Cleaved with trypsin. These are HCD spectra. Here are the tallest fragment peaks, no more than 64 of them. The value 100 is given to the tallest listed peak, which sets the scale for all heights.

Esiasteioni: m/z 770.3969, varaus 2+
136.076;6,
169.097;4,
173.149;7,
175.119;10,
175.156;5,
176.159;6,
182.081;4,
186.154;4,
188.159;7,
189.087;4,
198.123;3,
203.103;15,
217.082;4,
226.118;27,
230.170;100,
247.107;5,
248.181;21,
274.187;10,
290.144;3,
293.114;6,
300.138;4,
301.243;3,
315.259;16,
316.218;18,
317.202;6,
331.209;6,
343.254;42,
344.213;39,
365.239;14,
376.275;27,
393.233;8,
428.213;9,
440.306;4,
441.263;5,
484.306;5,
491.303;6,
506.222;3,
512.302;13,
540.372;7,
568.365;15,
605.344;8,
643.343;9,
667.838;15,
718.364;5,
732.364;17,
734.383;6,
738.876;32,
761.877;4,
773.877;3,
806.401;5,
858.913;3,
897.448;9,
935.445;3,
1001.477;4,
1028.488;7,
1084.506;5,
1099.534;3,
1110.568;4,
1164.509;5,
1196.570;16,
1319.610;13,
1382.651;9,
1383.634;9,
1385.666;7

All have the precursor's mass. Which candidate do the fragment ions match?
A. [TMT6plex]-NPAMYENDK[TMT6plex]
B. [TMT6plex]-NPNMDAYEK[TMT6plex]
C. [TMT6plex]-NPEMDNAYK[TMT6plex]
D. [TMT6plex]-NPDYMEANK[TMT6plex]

A, that is, [TMT6plex]-NPAMYENDK[TMT6plex].

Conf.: 0.99
Marked peaks:
- tag ion, 230.170
- b1, 344.213
- y1, 376.275
- a1, 316.218
- y8, 1196.570
- b3, 512.302
- y5, 897.448
- b4, 643.343
- y3, 605.344
- y6, 1028.488
- y4, 734.383
- imm Y, 136.076
- y2, 491.303
- b5, 806.401
- b2, 441.263
- a3, 484.306
- b8, 1164.509
- precursor-NH3++, 761.877
- int PAM, 300.138
- b6, 935.445
- y7, 1099.534